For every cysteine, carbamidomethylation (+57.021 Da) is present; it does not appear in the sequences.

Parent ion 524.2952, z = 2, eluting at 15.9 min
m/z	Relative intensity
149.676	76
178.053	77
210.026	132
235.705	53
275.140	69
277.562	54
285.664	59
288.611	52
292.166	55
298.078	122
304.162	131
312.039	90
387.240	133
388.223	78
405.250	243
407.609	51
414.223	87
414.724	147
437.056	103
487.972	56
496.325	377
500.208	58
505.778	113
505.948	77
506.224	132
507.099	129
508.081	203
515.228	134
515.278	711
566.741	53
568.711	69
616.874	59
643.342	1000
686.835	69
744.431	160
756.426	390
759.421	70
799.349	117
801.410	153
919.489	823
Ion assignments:
y2	304.162
y5	643.342
y6	756.426
y7	919.489
b2	292.166
b3	405.250
b6	744.431
b2-NH3	275.140
b3-H2O	387.240
b3-NH3	388.223
First choice: KYIPLEER (prob. 0.99)
Monoisotopic mass: 1046.5760 Da; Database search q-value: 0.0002; Residues whose order the peaks leave open: P4-E6, E7-R8

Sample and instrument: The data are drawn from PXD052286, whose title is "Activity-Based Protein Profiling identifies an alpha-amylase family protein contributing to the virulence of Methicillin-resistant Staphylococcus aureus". The sample under study is from Staphylococcus aureus. Sample details: strain: USA300 JE2; material: cells; medium: tryptic soy agar with 100 mM MgCl2; time: 24 h growth; extract: streptavidin enrichment of probe-labelled proteins. The enzyme used for digestion was trypsin. Measured on LTQ Orbitrap (CID).